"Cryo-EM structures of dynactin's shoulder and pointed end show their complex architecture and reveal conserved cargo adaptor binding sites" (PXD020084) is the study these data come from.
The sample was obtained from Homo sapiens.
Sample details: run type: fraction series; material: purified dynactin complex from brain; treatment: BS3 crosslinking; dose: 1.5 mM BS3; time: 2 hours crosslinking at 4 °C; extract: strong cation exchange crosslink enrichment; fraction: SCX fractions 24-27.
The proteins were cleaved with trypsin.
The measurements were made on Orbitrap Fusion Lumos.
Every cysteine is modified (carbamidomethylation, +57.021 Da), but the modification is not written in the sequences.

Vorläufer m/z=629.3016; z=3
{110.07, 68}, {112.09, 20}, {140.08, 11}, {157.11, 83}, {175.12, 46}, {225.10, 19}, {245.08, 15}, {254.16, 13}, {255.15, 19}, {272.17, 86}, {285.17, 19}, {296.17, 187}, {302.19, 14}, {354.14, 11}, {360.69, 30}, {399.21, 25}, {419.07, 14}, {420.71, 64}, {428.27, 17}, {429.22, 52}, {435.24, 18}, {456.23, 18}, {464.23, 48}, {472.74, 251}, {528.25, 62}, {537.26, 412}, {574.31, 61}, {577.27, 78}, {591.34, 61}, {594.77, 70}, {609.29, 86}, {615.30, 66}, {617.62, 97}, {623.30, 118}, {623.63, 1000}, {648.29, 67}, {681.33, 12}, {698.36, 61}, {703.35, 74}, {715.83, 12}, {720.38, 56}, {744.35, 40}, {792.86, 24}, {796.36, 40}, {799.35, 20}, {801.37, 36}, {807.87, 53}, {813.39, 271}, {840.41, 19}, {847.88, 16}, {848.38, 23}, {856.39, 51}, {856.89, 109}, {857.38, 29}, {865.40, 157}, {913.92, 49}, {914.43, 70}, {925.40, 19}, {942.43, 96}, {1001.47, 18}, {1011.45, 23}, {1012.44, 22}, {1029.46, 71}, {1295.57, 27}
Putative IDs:
1. RQNGIEDESHEYRPR, 99%
Modified residues: none
Formula: C77H120N28O28
Mass error: +0.2 ppm
Cleavages seen: 13 of 14
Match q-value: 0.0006
Protein match: Protein furry homolog (FRY, Q5TBA9)
Residues: 134-148
Protein's organism: Homo sapiens
Precursor neutral mass: 1884.883 Da
Peak assignments:
ion	m/z
imm. H	110.07
imm. R-NH3	112.09
y1-H2O	157.11
y1	175.12
int SH	225.10
int ED	245.08
y2-H2O	254.16
y2-NH3	255.15
y2	272.17
b2	285.17
y4++	296.17
int ESH	354.14
y5++	360.69
b3	399.21
y6-NH3++	420.71
y3	428.27
y6++	429.22
b4	456.23
y7-NH3++	464.23
y7++	472.74
y8-H2O++	528.25
y8++	537.26
y4-NH3	574.31
y14+++	577.27
y4	591.34
y9++	594.77
p-H2O+++	623.30
p-NH3+++	623.63
b11++	648.29
b6-NH3	681.33
b6	698.36
y5-NH3	703.35
y5	720.38
y12++	744.35
y13-NH3++	792.86
b7-NH3	796.36
b13-NH3++	799.35
y13++	801.37
b13++	807.87
b7	813.39
y6-NH3	840.41
b14-NH3++	847.88
b14-NH3++ iso1	848.38
b14++	856.39
y14-NH3++	856.89
y14++	865.40
a8	914.43
b8-NH3	925.40
b8	942.43
a9	1001.47
b9-H2O	1011.45
b9-NH3	1012.44
b9	1029.46
b11	1295.57